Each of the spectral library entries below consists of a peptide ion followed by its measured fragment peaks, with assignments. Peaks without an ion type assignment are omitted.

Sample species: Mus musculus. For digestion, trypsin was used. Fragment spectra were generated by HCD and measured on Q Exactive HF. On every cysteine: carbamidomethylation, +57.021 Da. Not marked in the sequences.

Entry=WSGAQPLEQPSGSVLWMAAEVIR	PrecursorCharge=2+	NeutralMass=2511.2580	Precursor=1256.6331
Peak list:
mz=1515.793 | abundance=100 | ion=y14
mz=1983.027 | abundance=38 | ion=y18
mz=1643.858 | abundance=24 | ion=y15
mz=468.243 | abundance=20 | ion=int(QPLE)
mz=1772.902 | abundance=18 | ion=y16
mz=530.234 | abundance=17 | ion=b5
mz=211.143 | abundance=15 | ion=int(PL)
mz=402.176 | abundance=14 | ion=b4
mz=340.186 | abundance=14 | ion=int(PLE)
mz=175.118 | abundance=14 | ion=y1
mz=975.500 | abundance=14 | ion=y8
mz=344.155 | abundance=13 | ion=int(SGAQ)
mz=183.148 | abundance=13 | ion=int(PL-CO)
mz=789.429 | abundance=13 | ion=y7
mz=159.090 | abundance=12 | ion=immonium W
mz=1088.586 | abundance=11 | ion=y9
mz=658.385 | abundance=10 | ion=y6
mz=992.022 | abundance=9 | ion=y18^2+
mz=997.469 | abundance=9 | ion=b9
mz=513.206 | abundance=9 | ion=b5-NH3
mz=357.213 | abundance=8 | ion=int(GSVL)
mz=387.271 | abundance=8 | ion=y3
mz=331.138 | abundance=7 | ion=b3
mz=216.096 | abundance=7 | ion=int(SGA)
mz=1626.823 | abundance=7 | ion=y15-NH3
mz=587.349 | abundance=7 | ion=y5
mz=869.404 | abundance=7 | ion=b8
mz=274.117 | abundance=7 | ion=b2
mz=374.179 | abundance=7 | ion=a4
mz=1418.736 | abundance=6 | ion=y13
mz=200.102 | abundance=6 | ion=int(AQ)
mz=258.106 | abundance=5 | ion=int(EQ)
mz=313.126 | abundance=5 | ion=b3-H2O
mz=980.448 | abundance=4 | ion=b9-NH3
mz=758.390 | abundance=4 | ion=y14^2+
mz=512.225 | abundance=4 | ion=b5-H2O
mz=243.133 | abundance=4 | ion=int(LE)
mz=129.066 | abundance=4 | ion=int(GA)
mz=1274.680 | abundance=4 | ion=y11
mz=288.202 | abundance=4 | ion=y2
mz=1187.647 | abundance=4 | ion=y10
mz=257.124 | abundance=4 | ion=int(GAQ)
mz=516.315 | abundance=4 | ion=y4
mz=371.189 | abundance=2 | ion=int(LEQ)
mz=502.236 | abundance=2 | ion=a5
$$$$
Chance of being right: 0.99

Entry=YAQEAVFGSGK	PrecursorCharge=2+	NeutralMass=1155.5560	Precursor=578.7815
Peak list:
mz=136.075 | abundance=100 | ion=immonium Y
mz=129.102 | abundance=52 | ion=y1-H2O
mz=207.112 | abundance=44 | ion=a2
mz=495.254 | abundance=40 | ion=y5
mz=348.186 | abundance=23 | ion=y4
mz=147.112 | abundance=21 | ion=y1
mz=794.401 | abundance=20 | ion=y8
mz=665.359 | abundance=17 | ion=y7
mz=130.086 | abundance=17 | ion=y1-NH3
mz=235.106 | abundance=16 | ion=b2
mz=120.080 | abundance=14 | ion=immonium F
mz=291.166 | abundance=13 | ion=y3
mz=594.324 | abundance=13 | ion=y6
mz=905.434 | abundance=10 | ion=y9-NH3
mz=200.102 | abundance=10 | ion=int(AQ)
mz=204.133 | abundance=10 | ion=y2
mz=452.726 | abundance=9 | ion=y9-H2O^2+
mz=922.454 | abundance=9 | ion=y9
mz=993.492 | abundance=9 | ion=y10
mz=258.107 | abundance=7 | ion=int(QE)
mz=329.142 | abundance=6 | ion=int(AQE)
mz=776.389 | abundance=5 | ion=y8-H2O
mz=183.076 | abundance=3 | ion=int(EA-H2O)
mz=363.166 | abundance=3 | ion=b3
mz=477.247 | abundance=3 | ion=y5-H2O
mz=201.086 | abundance=2 | ion=int(EA)
mz=330.176 | abundance=2 | ion=y4-H2O
mz=186.122 | abundance=2 | ion=y2-H2O
$$$$
Chance of being right: 0.99